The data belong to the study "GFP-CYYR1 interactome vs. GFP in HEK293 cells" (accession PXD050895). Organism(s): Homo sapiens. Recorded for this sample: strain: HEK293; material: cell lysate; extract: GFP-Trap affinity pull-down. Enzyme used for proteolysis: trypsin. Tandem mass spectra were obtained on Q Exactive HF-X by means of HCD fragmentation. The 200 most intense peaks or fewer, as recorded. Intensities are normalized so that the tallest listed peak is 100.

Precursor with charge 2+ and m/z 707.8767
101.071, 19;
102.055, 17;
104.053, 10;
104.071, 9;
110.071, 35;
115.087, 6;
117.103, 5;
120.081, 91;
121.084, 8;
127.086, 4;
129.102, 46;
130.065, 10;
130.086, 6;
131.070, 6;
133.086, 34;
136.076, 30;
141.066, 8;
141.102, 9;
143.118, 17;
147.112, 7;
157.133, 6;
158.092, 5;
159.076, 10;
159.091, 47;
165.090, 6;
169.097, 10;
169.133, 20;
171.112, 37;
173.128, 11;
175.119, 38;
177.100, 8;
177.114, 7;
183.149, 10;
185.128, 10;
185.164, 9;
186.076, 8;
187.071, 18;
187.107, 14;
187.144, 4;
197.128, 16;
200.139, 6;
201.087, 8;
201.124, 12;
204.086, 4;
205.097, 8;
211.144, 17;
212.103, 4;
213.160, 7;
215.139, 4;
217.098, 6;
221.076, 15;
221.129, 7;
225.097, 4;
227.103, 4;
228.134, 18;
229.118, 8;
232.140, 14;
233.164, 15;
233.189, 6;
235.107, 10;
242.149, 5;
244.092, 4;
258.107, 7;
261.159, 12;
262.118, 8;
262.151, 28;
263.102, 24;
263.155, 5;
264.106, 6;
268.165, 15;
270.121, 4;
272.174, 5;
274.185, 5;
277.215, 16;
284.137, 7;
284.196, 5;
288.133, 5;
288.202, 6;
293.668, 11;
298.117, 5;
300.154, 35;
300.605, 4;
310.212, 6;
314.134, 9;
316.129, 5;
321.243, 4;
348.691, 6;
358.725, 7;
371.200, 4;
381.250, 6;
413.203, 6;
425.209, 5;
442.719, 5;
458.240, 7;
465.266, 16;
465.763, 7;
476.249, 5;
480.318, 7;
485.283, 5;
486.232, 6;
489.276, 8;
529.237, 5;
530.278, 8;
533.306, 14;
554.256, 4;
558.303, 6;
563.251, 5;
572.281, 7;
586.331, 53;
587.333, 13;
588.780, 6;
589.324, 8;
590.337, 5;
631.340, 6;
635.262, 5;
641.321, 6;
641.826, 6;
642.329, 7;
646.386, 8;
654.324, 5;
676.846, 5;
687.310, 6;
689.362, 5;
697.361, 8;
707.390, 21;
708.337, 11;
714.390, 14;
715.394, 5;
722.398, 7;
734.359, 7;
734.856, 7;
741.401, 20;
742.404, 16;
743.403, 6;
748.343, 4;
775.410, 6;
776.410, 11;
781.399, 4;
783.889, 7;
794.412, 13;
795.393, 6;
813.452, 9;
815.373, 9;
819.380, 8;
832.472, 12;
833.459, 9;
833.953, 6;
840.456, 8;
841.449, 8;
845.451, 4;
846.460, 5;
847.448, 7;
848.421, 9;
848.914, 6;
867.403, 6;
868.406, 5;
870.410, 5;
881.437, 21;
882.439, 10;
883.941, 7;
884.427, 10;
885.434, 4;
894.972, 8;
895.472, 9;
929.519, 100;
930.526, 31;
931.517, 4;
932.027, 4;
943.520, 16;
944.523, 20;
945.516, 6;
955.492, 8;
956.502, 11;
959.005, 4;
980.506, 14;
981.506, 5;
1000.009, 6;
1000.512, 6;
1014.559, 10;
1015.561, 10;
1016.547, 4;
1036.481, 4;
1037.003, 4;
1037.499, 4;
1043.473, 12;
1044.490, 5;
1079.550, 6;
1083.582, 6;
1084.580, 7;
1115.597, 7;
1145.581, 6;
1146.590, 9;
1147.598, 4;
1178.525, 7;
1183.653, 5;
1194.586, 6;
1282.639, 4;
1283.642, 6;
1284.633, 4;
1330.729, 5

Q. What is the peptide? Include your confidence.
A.
  VAEWPWLSGTIR (confident, 99%)

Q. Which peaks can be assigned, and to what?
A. 102.055 -> imm E | 143.118 -> a2 | 158.092 -> y1-NH3 | 159.091 -> imm W | 171.112 -> b2 | 175.119 -> y1 | 288.202 -> y2 | 300.154 -> b3 | 458.240 -> a4 | 465.266 -> y8++ | 486.232 -> b4 | 533.306 -> y5 | 558.303 -> y9++ | 646.386 -> y6 | 832.472 -> y7 | 929.519 -> y8 | 930.526 -> y8 M+1 | 1115.597 -> y9
Probably mixed in: HSSIFDQLDVVSYEEVVR (3+, m/z 708.02): 225.097 -> b2 | 274.185 -> y2 | 572.281 -> b5 | 631.340 -> y5 | 687.310 -> b6 | 815.373 -> b7 | 881.437 -> y7 | 980.506 -> y8 | 1043.473 -> b9